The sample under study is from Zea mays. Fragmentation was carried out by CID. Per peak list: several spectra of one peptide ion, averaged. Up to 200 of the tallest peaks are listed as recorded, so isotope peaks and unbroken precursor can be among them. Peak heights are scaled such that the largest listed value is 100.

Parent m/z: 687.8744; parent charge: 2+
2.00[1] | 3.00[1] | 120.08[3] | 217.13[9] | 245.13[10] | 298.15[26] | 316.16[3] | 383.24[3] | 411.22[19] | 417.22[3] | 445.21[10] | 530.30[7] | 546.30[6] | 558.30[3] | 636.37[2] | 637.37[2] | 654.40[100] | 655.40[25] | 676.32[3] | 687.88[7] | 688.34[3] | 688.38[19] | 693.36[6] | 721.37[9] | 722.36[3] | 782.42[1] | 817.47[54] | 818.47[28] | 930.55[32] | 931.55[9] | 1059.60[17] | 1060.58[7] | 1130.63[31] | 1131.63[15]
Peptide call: FPAELYPTPIAR, strong, 90%
Modified residues: none | Elemental formula: C66H99N15O17 | Backbone bonds with an ion: 5 of 11 | Order taken from the database: F1-P2, P7-R12
Peak identities: {"120.08": "immonium F", "217.13": "a2", "245.13": "b2", "298.15": "int. PAE", "383.24": "int. TPIA", "411.22": "int. PAEL", "417.22": "a4", "445.21": "b4", "530.30": "y9++", "558.30": "b5", "637.37": "y6-NH3", "654.40": "y6", "655.40": "y6 iso1", "687.88": "precursor++", "693.36": "a6", "721.37": "b6", "817.47": "y7", "818.47": "y7 iso1", "930.55": "y8", "931.55": "y8 iso1", "1059.60": "y9", "1130.63": "y10", "1131.63": "y10 iso1"}